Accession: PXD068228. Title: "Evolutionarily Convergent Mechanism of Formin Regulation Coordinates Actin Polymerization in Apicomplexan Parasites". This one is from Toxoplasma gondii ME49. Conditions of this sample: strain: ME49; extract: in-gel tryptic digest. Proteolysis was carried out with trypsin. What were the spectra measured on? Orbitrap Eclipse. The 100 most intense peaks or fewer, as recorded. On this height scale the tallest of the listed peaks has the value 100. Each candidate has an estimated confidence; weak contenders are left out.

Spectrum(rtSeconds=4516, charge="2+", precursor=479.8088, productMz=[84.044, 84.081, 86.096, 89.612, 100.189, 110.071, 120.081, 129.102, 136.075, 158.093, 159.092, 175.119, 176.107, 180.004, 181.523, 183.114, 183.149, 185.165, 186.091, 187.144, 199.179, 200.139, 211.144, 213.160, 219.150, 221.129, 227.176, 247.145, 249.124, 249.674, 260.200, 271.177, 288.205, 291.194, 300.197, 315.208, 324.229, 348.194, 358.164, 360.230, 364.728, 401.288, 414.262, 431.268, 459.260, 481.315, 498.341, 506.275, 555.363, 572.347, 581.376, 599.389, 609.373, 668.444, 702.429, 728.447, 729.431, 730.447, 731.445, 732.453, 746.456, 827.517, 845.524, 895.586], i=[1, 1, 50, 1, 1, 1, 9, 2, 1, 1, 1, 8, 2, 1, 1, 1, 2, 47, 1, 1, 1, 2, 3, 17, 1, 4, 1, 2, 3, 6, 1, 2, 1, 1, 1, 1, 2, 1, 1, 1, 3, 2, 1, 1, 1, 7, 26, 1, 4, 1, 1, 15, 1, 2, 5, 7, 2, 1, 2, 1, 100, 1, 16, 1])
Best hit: IVFTPILR
Certainty: 99%
Modified residues: none
Calculated monoisotopic mass: 957.6011 Da
Matched intensity: 88%
Bonds covered: 7 of 7
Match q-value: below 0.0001
Protein match: Bromodomain-containing protein (TGME49_264640, S8GH82)
Protein positions: 492-499
Order not shown by the fragments: none
Peak annotations: y6 at 746.456; immonium L/I at 86.096; a2 at 185.165; y4 at 498.341; b2 at 213.160; y7 at 845.524; y5 at 599.389; immonium F at 120.081; y1 at 175.119; y6-H2O at 728.447; y4++ at 249.674; FT-CO internal at 221.129; FT internal at 249.124; PI internal at 211.144; y6-H2O++ at 364.728; PI-CO internal at 183.149; y2-NH3 at 271.177; PIL internal at 324.229; y3 at 401.288; y6-NH3 at 729.431; VF internal at 247.145; y2 at 288.205; b3 at 360.230; y7-H2O at 827.517; VF-CO internal at 219.150; y1-NH3 at 158.093; y5++ at 300.197; VFT internal at 348.194; y7-H2O++ at 414.262; y5-H2O at 581.376; FTPI internal at 459.260; y5-H2O++ at 291.194; IL internal at 227.176; IL-CO internal at 199.179